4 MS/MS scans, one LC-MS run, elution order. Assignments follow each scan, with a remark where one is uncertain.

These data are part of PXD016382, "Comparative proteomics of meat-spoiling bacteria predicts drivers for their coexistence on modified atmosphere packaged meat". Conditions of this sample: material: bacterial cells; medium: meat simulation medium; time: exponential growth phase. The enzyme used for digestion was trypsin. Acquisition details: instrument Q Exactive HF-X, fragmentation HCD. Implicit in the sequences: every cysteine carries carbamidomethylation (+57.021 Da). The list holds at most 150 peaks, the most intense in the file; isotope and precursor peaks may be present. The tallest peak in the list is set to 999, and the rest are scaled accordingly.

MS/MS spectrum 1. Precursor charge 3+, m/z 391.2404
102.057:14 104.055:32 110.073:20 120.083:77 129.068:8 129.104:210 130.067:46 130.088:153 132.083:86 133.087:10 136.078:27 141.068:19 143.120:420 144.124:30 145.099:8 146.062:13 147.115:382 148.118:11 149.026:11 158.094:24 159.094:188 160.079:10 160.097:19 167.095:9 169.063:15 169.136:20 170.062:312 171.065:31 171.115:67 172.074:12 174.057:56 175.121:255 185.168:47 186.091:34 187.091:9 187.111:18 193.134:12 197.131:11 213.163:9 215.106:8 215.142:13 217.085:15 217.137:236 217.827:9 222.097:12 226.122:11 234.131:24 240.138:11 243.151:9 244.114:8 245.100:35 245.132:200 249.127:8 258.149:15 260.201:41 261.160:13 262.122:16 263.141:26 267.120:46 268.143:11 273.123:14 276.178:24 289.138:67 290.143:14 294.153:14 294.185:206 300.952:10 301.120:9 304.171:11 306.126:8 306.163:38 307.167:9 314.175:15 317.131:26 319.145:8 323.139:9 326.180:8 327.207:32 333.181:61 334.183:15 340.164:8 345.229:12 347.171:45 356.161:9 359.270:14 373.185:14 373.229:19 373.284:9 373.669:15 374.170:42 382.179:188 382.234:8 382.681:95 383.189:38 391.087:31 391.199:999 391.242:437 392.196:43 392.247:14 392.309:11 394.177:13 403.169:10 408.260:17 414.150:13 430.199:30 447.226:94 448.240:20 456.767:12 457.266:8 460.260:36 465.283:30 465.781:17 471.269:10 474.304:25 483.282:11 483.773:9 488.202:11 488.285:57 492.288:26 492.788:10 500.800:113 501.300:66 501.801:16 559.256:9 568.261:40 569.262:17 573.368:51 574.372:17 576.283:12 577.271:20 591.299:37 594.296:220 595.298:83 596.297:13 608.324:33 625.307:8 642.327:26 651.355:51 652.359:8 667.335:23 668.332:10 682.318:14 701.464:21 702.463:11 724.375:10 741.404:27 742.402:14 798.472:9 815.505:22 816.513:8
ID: GLANNKVDVIK selected as M+1, probability 99%
Formula: C51H91N15O16 | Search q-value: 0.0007 | Order not shown by the fragments: G1-L2
Fragment matches: y1-H2O 129.104; y1-NH3 130.088; a2 143.120; a2 iso1 144.124; y1 147.115; y1 iso1 148.118; b2 171.115; y2 260.201; internal VDV 314.175; y3 359.270; y7^2 408.260; y8-NH3^2 456.767; y8-NH3^2 iso1 457.266; y8^2 465.283; y8^2 iso1 465.781; y4 474.304; y9-NH3^2 492.288; y9-NH3^2 iso1 492.788; y9^2 500.800; y9^2 iso1 501.300; y9^2 iso2 501.801; y5 573.368; y5 iso1 574.372; y6 701.464; y6 iso1 702.463; y7 815.505; y7 iso1 816.513

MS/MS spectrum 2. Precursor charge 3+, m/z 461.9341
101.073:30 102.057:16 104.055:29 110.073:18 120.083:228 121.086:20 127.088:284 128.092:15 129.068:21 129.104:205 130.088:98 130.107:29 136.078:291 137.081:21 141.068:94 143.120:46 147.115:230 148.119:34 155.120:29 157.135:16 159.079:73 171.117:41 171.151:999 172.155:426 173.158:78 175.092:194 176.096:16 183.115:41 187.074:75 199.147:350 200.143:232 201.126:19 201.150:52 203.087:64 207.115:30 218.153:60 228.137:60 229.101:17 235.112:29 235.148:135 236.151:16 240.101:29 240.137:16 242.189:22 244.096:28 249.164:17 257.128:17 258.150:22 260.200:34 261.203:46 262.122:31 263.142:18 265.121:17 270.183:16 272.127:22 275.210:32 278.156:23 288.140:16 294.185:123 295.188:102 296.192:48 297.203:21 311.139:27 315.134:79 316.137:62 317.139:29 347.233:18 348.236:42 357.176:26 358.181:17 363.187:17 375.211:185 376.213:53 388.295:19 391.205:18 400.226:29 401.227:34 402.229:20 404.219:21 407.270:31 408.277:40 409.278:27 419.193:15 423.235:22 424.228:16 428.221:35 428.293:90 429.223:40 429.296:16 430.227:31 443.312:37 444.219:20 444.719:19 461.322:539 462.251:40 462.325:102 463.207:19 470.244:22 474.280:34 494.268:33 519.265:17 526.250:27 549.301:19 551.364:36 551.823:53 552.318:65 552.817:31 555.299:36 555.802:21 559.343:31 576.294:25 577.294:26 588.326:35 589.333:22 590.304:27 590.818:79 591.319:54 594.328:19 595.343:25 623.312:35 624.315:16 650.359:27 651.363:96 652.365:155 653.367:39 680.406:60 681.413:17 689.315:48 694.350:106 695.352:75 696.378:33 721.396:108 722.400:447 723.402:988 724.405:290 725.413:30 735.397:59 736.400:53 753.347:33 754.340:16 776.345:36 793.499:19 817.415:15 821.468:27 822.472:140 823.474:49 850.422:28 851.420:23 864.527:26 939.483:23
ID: YVQQAIEYLKK selected as M+1, probability 90%
Formula: C65H103N15O18 | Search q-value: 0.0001 | Order not shown by the fragments: Y1-V2
Fragment matches: Imm-Q 101.073; Imm-E 102.057; y1-H2O 129.104; y1-NH3 130.088; y1-H2O iso1 130.107; Imm-Y 136.078; Imm-Y iso1 137.081; y1 147.115; y1 iso1 148.119; a2 235.148; a2 iso1 236.151; b2 263.142; y2 275.210; y3 388.295; b3 391.205; b4 519.265; y4 551.364; y9-H2O^2 551.823; y9-NH3^2 552.318; y9-NH3^2 iso1 552.817; b5 590.304; y5 680.406; y5 iso1 681.413; y6 793.499; y7 864.527

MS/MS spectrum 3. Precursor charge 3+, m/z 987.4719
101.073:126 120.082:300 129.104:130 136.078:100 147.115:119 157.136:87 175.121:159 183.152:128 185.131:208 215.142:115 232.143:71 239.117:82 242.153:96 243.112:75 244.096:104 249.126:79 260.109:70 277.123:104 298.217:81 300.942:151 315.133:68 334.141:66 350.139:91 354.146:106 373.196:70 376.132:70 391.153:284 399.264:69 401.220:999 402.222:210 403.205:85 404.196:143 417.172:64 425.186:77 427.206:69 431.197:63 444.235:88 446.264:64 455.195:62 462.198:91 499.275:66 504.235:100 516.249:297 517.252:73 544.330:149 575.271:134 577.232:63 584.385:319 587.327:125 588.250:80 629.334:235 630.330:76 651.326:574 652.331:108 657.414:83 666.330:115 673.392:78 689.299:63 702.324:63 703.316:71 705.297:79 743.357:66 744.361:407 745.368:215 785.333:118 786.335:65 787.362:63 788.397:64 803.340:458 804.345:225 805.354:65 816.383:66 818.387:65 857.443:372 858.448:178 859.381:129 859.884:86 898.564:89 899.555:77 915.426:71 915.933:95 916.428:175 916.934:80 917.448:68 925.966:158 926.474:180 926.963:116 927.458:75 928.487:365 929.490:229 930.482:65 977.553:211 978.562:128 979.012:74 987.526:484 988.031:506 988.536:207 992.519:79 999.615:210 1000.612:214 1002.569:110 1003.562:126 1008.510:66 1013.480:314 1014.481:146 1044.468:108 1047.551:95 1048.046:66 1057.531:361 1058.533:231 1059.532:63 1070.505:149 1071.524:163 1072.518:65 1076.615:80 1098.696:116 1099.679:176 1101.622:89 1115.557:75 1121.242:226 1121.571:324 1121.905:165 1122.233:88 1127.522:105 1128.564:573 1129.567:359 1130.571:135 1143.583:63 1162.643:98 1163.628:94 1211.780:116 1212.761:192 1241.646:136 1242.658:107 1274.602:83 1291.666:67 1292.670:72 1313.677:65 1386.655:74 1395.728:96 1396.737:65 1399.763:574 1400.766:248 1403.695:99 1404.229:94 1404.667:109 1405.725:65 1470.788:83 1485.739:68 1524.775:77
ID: THGYETNPIGGFEADQLAEALDLDPER selected as M+2, probability 45%; THGYETNPIGGFEADQ(deam)LAEALDLDPER selected as M+1, probability 40%
The 1 Da shift has two readings: isotope or deamidation.
Fragment matches, assuming the first: Imm-Q 101.073; Imm-F 120.082; Imm-Y 136.078; y1 175.121; b2 239.117; internal ADQ 315.133; internal GFE 334.141; internal GYE 350.139; y3 401.220; y3 iso1 402.222; y4 516.249; y4 iso1 517.252; b5 588.250; y5 629.334; b6 689.299; b13^2 702.324; y6 744.361; y6 iso1 745.368; b7-H2O 785.333; b7-H2O iso1 786.335; b7 803.340; b7 iso1 804.345; b7 iso2 805.354; y7 857.443; y7 iso1 858.448; b16^2 859.381; b16^2 iso1 859.884; b17^2 915.933; b17^2 iso1 916.428; b17^2 iso2 916.934; y8 928.487; y8 iso1 929.490; b9 1013.480; b9 iso1 1014.481; y9 1057.531; y9 iso1 1058.533; y9 iso2 1059.532; b10 1070.505; b11 1127.522; y10 1128.564; y10 iso1 1129.567; y10 iso2 1130.571; y11 1241.646; y11 iso1 1242.658; b12 1274.602

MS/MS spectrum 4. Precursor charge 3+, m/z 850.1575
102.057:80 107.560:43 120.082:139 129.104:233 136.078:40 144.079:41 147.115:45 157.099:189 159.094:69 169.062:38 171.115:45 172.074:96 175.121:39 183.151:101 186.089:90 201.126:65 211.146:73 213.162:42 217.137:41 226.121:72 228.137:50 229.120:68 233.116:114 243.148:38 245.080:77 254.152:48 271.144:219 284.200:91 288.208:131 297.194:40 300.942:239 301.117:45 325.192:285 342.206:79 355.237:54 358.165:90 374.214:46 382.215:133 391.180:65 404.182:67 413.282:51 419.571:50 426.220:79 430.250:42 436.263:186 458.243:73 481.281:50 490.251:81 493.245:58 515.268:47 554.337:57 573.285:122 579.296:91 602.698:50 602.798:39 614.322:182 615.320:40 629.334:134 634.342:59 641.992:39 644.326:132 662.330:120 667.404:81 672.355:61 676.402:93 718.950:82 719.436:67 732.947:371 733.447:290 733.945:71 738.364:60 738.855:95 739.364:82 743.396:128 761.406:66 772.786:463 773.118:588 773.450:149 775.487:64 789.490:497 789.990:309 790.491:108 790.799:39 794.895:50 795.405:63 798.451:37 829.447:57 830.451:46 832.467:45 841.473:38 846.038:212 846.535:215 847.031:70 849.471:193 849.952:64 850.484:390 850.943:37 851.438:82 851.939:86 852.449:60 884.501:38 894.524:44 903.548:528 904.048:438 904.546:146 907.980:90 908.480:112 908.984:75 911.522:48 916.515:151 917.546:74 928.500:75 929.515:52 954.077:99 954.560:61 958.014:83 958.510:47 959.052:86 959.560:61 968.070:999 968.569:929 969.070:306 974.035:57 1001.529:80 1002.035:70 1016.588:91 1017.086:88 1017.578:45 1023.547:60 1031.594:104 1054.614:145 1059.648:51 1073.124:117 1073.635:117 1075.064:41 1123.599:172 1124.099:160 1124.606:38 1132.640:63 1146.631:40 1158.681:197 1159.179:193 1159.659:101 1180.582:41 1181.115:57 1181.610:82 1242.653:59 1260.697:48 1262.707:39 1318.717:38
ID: LGIAQAIIHHPSLLILDEPLNGVD, probability 99%
Formula: C116H190N30O34 | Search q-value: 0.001 | Order not shown by the fragments: L1-G2, Q5-A6, I7-L13, N21-G22, V23-D24
Fragment matches: Imm-E 102.057; b2 171.115; y2 233.116; internal AQA 271.144; b3 284.200; internal PLN 325.192; internal ILD 342.206; b4 355.237; internal LDE 358.165; internal PLNG 382.215; y4 404.182; internal PLNGV 481.281; b6 554.337; y6 614.322; y6 iso1 615.320; b13-H2O^2 667.404; b13^2 676.402; b14^2 732.947; b14^2 iso1 733.447; b14^2 iso2 733.945; b15^2 789.490; b15^2 iso1 789.990; b15^2 iso2 790.491; b16^2 846.038; b16^2 iso1 846.535; b16^2 iso2 847.031; b17^2 903.548; b17^2 iso1 904.048; b17^2 iso2 904.546; b18-H2O^2 959.052; b18-H2O^2 iso1 959.560; b18^2 968.070; b18^2 iso1 968.569; b18^2 iso2 969.070; b19^2 1016.588; b19^2 iso1 1017.086; b22^2 1158.681; b22^2 iso1 1159.179